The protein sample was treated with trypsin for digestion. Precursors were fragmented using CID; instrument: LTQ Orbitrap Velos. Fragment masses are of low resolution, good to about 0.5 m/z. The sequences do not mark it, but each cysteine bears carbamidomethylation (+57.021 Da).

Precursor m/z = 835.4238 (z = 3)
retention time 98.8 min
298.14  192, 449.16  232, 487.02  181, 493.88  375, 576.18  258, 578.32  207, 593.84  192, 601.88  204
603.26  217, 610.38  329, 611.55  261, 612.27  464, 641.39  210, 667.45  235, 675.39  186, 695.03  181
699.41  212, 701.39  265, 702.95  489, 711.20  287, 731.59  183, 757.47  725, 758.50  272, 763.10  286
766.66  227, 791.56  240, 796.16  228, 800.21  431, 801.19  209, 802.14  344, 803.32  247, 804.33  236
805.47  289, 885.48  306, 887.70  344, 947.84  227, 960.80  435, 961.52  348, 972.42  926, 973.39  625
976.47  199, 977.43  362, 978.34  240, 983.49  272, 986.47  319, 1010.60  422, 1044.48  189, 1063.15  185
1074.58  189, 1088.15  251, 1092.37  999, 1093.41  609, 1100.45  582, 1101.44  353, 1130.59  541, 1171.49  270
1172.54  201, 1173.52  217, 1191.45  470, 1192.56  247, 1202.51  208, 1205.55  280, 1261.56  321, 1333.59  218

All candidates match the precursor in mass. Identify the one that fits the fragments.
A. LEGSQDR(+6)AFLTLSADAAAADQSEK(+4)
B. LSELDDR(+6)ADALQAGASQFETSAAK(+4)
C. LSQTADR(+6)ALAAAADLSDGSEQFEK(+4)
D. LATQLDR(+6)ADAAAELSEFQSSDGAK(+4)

B, which is LSELDDR(+6)ADALQAGASQFETSAAK(+4). Matched b and y ions stand at 4 for A, 19 for B, 1 for C and 7 for D.

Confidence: 0.99
Labelled peaks: 610.38: y(6) | 757.47: y(7) | 885.48: y(8) | 972.42: y(9) | 487.02: y(9)²⁺ | 1100.45: y(11) | 1171.49: y(12) | 800.21: y(16)²⁺ | 1088.15: y(21)²⁺ | 1092.37: b(10) | 1205.55: b(11) | 603.26: b(11)²⁺ | 1333.59: b(12) | 667.45: b(12)²⁺ | 702.95: b(13)²⁺ | 731.59: b(14)²⁺ | 947.84: b(18)²⁺ | 1063.15: b(20)²⁺ | 1074.58: b(10)-H2O | 758.50: y(7) M+1 | 973.39: y(9) M+1 | 1093.41: b(10) M+1 | 1101.44: y(11) M+1 | 1172.54: y(12) M+1